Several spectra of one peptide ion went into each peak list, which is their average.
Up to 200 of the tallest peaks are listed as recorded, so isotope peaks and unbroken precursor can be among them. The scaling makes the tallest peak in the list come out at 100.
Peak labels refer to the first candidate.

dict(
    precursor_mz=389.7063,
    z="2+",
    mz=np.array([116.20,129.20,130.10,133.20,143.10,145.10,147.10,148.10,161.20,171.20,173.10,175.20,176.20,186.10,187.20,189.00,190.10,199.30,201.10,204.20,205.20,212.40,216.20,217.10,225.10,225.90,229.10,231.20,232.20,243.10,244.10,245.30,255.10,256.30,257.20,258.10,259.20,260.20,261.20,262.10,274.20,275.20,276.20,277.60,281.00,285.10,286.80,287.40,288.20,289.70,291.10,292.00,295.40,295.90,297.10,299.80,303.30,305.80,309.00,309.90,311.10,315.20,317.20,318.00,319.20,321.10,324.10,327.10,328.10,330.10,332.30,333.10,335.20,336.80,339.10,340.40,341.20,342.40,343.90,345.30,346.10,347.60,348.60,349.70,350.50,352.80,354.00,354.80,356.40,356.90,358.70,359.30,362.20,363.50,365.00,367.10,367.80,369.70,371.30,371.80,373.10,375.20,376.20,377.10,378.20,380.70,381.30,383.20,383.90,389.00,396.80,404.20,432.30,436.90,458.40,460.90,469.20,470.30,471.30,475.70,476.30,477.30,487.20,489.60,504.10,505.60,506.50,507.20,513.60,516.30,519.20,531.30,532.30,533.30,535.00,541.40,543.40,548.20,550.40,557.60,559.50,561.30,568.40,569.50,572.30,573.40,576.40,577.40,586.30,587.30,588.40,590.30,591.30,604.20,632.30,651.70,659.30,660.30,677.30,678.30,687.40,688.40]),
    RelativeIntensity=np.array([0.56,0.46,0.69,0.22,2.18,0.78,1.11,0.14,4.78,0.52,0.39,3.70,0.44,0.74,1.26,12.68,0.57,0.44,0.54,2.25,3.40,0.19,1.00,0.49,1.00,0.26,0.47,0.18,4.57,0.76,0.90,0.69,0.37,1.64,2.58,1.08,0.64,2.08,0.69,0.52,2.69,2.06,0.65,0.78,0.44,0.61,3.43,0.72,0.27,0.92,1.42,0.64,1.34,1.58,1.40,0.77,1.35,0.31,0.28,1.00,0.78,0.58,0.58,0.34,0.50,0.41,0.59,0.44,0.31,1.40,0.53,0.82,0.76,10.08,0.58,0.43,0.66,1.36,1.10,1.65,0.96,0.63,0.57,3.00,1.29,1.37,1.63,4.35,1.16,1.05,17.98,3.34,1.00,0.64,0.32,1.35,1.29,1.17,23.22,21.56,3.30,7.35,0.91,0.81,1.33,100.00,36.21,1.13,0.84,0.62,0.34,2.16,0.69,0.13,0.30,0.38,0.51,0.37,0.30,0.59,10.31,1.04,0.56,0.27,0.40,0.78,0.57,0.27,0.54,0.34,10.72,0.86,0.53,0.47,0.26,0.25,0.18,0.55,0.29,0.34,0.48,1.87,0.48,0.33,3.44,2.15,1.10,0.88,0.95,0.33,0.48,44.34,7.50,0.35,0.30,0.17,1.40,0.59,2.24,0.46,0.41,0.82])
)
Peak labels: a2 (161.20), y1 (175.20), b2 (189.00), y2-NH3 (257.20), y2 (274.20), y3 (375.20), y3 isotope (376.20), precursor-H2O 2+ (380.70), b4 (404.20), y4 (476.30), y4 isotope (477.30), y5-H2O (572.30), y5 (590.30), y5 isotope (591.30), y6 (677.30), y6 isotope (678.30)
Best candidate: TSNTTVR (firm, 99%)
Modified residues: none | Matched intensity: 46% | Bond coverage: 6 of 6 | From protein: Vigilin 1 (vgl1, O59810) | Position in protein: 336-342 | Taxon: Schizosaccharomyces pombe | Residues the ladder does not order: none

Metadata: The sample originates from Schizosaccharomyces pombe. Fragmentation used: CID. Expect fragment mass errors of up to 0.5 m/z.